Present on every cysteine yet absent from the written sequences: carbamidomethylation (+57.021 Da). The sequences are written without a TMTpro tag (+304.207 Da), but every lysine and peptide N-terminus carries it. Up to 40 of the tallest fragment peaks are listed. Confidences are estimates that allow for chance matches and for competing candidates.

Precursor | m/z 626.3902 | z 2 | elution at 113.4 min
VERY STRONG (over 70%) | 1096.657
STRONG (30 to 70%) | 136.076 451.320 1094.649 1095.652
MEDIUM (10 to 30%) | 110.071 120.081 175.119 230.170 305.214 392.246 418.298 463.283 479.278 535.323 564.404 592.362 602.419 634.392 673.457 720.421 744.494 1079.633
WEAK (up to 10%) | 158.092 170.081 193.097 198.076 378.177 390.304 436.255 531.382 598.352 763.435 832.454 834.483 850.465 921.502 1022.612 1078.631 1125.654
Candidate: LLAAALGYR (confident)
PTMs: only the fixed ones
Calculated mass: 1250.7671 Da
Matched intensity: 27%
Protein: DIS3-like exonuclease 2 (DIS3L2, Q8IYB7)
Neutral mass: 1250.766 Da
Residues the ladder does not order: L6-Y8
Ion assignments: 136.076 (imm Y); 158.092 (y1-NH3); 175.119 (y1); 305.214 (tag ion); 378.177 (y3-NH3); 390.304 (a1); 418.298 (b1); 531.382 (b2); 602.419 (b3); 673.457 (b4); 744.494 (b5); 834.483 (y8)

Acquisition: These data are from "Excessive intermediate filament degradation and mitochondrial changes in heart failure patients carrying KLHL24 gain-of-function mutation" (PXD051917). The sample originates from Homo sapiens. Cleaved with trypsin. Instrument and fragmentation method: Orbitrap Exploris 480, HCD.